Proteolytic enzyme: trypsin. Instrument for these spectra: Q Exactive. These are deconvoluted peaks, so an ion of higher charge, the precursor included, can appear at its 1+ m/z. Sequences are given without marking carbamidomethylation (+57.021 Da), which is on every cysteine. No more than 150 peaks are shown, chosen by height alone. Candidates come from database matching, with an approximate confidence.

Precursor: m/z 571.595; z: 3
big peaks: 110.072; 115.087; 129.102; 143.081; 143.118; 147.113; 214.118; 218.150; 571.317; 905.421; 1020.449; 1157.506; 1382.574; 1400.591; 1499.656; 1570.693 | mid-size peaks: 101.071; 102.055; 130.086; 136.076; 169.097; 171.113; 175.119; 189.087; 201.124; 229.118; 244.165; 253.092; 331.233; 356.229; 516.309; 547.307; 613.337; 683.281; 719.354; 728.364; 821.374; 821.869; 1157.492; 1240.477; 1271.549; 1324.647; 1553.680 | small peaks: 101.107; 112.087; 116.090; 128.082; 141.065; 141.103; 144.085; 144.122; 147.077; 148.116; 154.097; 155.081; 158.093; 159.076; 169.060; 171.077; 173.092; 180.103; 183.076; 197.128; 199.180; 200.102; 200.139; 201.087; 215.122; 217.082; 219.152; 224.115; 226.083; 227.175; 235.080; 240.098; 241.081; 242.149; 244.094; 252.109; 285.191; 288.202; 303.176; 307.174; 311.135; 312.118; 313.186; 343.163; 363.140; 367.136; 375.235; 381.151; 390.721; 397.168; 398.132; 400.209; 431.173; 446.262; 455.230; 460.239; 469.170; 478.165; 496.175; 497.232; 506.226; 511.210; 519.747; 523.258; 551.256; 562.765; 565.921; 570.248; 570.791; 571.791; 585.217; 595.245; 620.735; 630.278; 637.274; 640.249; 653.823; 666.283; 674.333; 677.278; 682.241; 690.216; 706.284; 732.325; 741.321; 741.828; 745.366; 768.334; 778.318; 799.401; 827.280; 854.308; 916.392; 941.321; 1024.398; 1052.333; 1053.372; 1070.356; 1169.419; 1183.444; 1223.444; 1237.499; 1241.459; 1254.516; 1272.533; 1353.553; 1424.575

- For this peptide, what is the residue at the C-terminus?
  Lysine (K).

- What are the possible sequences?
  AAAVENHDGEGDTDIAK (99%)

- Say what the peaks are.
  147.113: y1, 218.150: y2, 331.233: y3, 446.262: y4, 547.307: y5, 719.354: y7, 905.421: y9, 1020.449: y10, 1157.506: y11, 1271.549: y12, 1400.591: y13, 1499.656: y14, 1570.693: y15, 821.374: y16++, 143.081: b2, 214.118: b3, 313.186: b4, 129.102: y1-H2O, 130.086: y1-NH3, 200.139: y2-H2O, 201.124: y2-NH3, 1254.516: y12-NH3, 1382.574: y13-H2O, 741.321: y14-H2O++, 741.828: y14-NH3++, 1553.680: y15-NH3, 115.087: a2, 285.191: a4, 565.921: precursor-NH3+++, 143.118: internal-AV-CO, 171.113: internal-AV, 189.087: internal-DT-CO, 217.082: internal-DT, 224.115: internal-NH-CO, 226.083: internal-EN-H2O, 229.118: internal-VE, 242.149: internal-AAV, 244.094: internal-EN, 252.109: internal-NH, 253.092: internal-HD, 343.163: internal-VEN, 363.140: internal-ENH-H2O, 367.136: internal-NHD, 381.151: internal-ENH, 496.175: internal-ENHD, 101.107: immonium K, 102.055: immonium E, 110.072: immonium H, 116.090: a2 isotope, 144.085: b2 isotope, 144.122: internal-AV-CO isotope, 148.116: y1 isotope, 215.122: b3 isotope, 219.152: y2 isotope, 821.869: y16++ isotope

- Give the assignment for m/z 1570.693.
  You are looking at y15 at m/z 1570.693, which corresponds to the last 15 residues (AVENHDGEGDTDIAK), charge 1+.